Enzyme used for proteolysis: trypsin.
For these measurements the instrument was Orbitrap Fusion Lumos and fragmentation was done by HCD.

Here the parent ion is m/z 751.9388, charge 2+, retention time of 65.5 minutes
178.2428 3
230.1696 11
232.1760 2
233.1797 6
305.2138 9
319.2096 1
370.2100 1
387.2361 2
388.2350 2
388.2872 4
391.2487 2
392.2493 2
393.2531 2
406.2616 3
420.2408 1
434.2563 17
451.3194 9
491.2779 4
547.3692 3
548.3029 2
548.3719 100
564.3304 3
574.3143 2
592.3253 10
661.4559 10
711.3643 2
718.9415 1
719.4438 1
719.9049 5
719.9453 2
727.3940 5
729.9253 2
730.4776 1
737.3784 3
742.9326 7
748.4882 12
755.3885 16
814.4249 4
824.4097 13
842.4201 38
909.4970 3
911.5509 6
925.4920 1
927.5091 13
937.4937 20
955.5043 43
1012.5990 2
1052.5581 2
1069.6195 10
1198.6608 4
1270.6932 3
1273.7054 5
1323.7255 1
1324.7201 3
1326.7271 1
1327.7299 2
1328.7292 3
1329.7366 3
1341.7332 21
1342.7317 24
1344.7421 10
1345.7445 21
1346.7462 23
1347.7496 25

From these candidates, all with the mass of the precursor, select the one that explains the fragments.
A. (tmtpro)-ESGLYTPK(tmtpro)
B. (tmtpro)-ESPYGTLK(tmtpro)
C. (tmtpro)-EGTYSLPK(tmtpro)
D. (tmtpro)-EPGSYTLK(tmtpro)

C. The counts of b and y ions that match are 6 for A, 4 for B, 14 for C and 4 for D.

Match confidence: 99%
Labelled peaks: {"548.3719": "y2", "955.5043": "b6", "842.4201": "b5", "937.4937": "b6-H2O", "434.2563": "b1", "755.3885": "b4", "927.5091": "a6", "824.4097": "b5-H2O", "748.4882": "y4", "592.3253": "b3", "1069.6195": "y7", "661.4559": "y3", "451.3194": "y1", "305.2138": "cleaved tag", "742.9326": "precursor-H2O^2", "911.5509": "y5", "727.3940": "a4", "814.4249": "a5", "491.2779": "b2", "737.3784": "b4-H2O", "406.2616": "a1", "564.3304": "a3", "1012.5990": "y6", "574.3143": "b3-H2O", "1052.5581": "b7", "730.4776": "y4-H2O"}